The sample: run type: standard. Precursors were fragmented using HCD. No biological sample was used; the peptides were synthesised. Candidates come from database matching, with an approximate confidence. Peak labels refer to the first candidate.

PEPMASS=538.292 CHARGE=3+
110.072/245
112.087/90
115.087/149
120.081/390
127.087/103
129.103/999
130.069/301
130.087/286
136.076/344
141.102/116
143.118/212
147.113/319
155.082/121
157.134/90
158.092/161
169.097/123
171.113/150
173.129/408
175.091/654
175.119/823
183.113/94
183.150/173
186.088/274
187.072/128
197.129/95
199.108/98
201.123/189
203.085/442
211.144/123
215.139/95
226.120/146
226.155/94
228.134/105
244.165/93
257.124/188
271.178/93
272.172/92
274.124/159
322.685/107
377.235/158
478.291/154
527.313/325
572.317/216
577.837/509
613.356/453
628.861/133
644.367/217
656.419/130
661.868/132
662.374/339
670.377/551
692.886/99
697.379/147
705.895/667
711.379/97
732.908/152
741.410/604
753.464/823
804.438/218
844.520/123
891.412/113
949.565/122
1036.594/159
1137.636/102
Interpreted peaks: 175.119 -> y_1, 753.464 -> y_7, 377.235 -> y_7^2, 527.313 -> y_10^2, 577.837 -> y_11^2, 613.356 -> y_12^2, 670.377 -> y_13^2, 705.895 -> y_14^2, 741.410 -> y_15^2, 203.085 -> b_2, 274.124 -> b_3, 158.092 -> y_1-17, 271.178 -> y_2-17, 949.565 -> y_9-17, 1036.594 -> y_10-17, 1137.636 -> y_11-17, 661.868 -> y_13-17^2, 697.379 -> y_14-17^2, 732.908 -> y_15-17^2, 175.091 -> a_2, 173.129 -> SI-28 internal, 183.113 -> SI-18 internal, 186.088 -> AN internal, 201.123 -> SI internal, 257.124 -> AAN internal, 112.087 -> imm. R-17
Call: MAANATSGRPPSIALR [high]
PTMs: none; Molecular formula: C67H117N23O21S; Observed mass: 1611.854 Da